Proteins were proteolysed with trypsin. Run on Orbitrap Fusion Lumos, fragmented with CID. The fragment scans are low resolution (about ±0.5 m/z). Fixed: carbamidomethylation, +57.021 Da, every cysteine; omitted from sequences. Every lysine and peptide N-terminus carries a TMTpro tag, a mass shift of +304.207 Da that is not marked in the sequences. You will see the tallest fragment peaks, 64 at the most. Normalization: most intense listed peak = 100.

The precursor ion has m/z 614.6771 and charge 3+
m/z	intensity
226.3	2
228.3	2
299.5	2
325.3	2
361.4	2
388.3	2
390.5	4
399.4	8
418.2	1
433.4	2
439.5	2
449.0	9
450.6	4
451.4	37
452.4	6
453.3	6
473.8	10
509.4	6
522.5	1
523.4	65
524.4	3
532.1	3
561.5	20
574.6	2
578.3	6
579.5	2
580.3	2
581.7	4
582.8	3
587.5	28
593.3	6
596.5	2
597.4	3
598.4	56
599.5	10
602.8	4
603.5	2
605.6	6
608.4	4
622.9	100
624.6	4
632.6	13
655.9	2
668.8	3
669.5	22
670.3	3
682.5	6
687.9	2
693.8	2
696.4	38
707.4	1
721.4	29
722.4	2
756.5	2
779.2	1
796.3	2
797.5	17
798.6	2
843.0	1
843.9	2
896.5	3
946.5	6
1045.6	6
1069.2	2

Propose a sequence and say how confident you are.
QCQPQVQAFK (99%)

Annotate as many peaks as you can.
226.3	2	y1²⁺
228.3	2	?
299.5	2	?
325.3	2	?
361.4	2	?
388.3	2	?
390.5	4	?
399.4	8	y4²⁺
418.2	1	?
433.4	2	?
439.5	2	?
449.0	9	y5²⁺
450.6	4	?
451.4	37	y1
452.4	6	y1 isotope
453.3	6	?
473.8	10	b5²⁺
509.4	6	?
522.5	1	?
523.4	65	b6²⁺
524.4	3	?
532.1	3	?
561.5	20	y7²⁺
574.6	2	?
578.3	6	b7-H2O²⁺
579.5	2	?
580.3	2	?
581.7	4	?
582.8	3	?
587.5	28	b7²⁺
593.3	6	b2
596.5	2	?
597.4	3	?
598.4	56	y2
599.5	10	y2 isotope
602.8	4	?
603.5	2	?
605.6	6	?
608.4	4	?
622.9	100	b8²⁺
624.6	4	?
632.6	13	?
655.9	2	?
668.8	3	?
669.5	22	y3
670.3	3	y3 isotope
682.5	6	?
687.9	2	?
693.8	2	?
696.4	38	b9²⁺
707.4	1	?
721.4	29	b3
722.4	2	b3 isotope
756.5	2	?
779.2	1	?
796.3	2	?
797.5	17	y4
798.6	2	y4 isotope
843.0	1	?
843.9	2	?
896.5	3	y5
946.5	6	b5
1045.6	6	b6
1069.2	2	?